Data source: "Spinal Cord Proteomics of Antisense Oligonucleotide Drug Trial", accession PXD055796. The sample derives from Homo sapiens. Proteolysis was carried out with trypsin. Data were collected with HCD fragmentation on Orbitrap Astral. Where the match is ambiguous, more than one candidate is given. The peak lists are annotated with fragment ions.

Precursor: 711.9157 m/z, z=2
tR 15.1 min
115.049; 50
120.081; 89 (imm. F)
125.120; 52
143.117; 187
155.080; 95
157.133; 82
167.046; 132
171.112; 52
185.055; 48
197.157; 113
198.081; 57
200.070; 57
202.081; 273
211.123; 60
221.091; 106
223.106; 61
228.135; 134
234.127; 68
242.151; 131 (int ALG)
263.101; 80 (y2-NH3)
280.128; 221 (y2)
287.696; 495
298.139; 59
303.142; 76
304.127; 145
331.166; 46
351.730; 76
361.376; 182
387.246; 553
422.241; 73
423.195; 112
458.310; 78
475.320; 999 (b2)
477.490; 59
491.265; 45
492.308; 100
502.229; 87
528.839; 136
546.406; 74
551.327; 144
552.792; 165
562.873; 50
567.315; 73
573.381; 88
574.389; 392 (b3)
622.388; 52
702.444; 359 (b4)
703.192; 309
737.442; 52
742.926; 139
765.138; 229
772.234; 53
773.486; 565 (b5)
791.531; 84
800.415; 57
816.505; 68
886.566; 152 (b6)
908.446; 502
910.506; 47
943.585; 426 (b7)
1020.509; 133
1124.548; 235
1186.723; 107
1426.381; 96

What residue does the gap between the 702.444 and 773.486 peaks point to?
Gap: 71.042 | Match: alanine (A) | Residue mass: 71.037

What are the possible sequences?
[TMTpro]-GLVQALGLSNF (very high, 99%)

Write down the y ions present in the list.
y2.